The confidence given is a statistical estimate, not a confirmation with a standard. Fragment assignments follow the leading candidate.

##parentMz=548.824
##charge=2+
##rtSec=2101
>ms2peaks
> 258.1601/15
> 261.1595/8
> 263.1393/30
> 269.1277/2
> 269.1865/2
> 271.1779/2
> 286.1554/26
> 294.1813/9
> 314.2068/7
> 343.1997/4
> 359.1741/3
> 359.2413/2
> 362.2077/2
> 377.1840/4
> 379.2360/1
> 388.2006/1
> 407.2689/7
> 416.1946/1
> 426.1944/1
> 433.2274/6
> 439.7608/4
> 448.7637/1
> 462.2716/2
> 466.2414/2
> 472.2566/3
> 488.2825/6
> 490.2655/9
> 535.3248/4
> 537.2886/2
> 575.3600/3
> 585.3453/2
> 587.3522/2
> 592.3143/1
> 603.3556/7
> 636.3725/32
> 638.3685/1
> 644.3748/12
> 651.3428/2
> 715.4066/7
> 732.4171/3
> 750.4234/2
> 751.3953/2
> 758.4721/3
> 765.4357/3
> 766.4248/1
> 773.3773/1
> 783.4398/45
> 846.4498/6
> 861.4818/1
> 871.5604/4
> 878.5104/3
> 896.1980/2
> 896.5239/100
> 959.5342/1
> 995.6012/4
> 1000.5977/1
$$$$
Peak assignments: int. LF at 261.1595, y2+ at 294.1813, b3+ at 314.2068, int. TQL at 343.1997, int. FTQ-H2O at 359.1741, int. LFT at 362.2077, int. FTQ at 377.1840, y3+ at 407.2689, y7-H2O++ at 439.7608, y7++ at 448.7637, int. LFTQ at 490.2655, y4+ at 535.3248, y5+ at 636.3725, y6-H2O+ at 765.4357, y6+ at 783.4398, y7-H2O+ at 878.5104, y7+ at 896.5239, y8+ at 995.6012
Proposed peptide: TVLFTQLFK (confidence 99%)
Mods: none
Formula: C54H85N11O13
Calculated monoisotopic mass: 1095.6328 Da
Intensity explained: 59%
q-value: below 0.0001
Protein: DEAD/DEAH box helicase (MXAN_4573, Q1D3N2)
Position in protein: 340-348
Residues whose order the peaks leave open: F8-K9

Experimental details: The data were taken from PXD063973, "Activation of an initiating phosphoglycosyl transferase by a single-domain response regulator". This one is from Myxococcus xanthus DK 1622. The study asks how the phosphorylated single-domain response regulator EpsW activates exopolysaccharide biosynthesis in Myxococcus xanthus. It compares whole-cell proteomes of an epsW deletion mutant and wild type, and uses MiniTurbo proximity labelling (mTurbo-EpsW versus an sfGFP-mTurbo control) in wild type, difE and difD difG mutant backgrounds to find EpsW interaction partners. Sample conditions: strain: DK1622 background; material: cells. enzyme=trypsin. Peptides were fragmented with HCD and the spectra were recorded on Orbitrap Exploris 480.